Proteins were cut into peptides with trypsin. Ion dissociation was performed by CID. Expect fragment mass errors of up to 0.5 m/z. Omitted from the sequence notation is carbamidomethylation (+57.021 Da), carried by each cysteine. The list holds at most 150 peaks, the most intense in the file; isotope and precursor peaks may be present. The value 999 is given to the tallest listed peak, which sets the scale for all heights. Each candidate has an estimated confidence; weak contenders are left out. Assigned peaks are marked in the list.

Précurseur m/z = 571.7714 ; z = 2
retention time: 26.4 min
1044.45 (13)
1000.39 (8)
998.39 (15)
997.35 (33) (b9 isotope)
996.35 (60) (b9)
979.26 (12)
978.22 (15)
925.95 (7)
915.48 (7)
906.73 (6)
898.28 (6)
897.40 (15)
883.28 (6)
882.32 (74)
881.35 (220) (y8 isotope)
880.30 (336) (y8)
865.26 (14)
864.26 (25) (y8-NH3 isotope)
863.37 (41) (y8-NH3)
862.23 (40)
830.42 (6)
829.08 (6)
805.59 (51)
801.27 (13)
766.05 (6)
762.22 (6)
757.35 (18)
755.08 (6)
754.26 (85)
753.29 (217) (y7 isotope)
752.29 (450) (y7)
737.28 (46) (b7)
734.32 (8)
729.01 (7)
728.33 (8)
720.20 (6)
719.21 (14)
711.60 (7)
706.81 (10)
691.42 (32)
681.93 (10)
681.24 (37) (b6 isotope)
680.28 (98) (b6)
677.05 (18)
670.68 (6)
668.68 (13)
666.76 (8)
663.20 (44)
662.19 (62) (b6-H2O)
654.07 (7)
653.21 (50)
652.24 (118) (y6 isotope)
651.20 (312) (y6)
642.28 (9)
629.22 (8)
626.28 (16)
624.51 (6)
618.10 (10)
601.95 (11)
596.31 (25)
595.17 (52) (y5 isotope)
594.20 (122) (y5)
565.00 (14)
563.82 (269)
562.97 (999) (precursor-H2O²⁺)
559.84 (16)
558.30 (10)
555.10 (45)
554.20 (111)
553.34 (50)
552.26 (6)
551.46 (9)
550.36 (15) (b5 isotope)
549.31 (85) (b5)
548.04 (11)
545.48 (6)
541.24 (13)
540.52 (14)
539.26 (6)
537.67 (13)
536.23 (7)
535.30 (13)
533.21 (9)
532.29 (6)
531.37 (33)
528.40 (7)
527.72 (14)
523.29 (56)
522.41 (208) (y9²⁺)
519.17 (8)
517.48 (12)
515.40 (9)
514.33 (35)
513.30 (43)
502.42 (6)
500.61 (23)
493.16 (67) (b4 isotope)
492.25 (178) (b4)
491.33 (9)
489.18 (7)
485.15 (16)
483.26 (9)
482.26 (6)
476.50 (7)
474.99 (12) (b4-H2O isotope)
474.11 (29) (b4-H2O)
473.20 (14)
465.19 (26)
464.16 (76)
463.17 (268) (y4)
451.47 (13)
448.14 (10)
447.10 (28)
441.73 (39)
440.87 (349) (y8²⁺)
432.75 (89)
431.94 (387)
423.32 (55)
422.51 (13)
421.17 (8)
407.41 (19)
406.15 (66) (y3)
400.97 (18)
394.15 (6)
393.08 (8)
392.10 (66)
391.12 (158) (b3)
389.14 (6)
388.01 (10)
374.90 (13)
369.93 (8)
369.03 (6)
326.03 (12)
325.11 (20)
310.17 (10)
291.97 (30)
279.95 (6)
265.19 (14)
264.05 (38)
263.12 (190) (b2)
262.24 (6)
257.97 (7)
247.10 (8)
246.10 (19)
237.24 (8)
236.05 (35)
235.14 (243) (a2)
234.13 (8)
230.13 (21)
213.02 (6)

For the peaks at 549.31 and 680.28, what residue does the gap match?
Observed difference: 130.97. Matching residue: methionine (M). Residue mass: 131.04.

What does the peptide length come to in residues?
Length: 10 residues.

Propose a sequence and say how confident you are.
VYQTGMGCVK
Reliability: very strong, 99%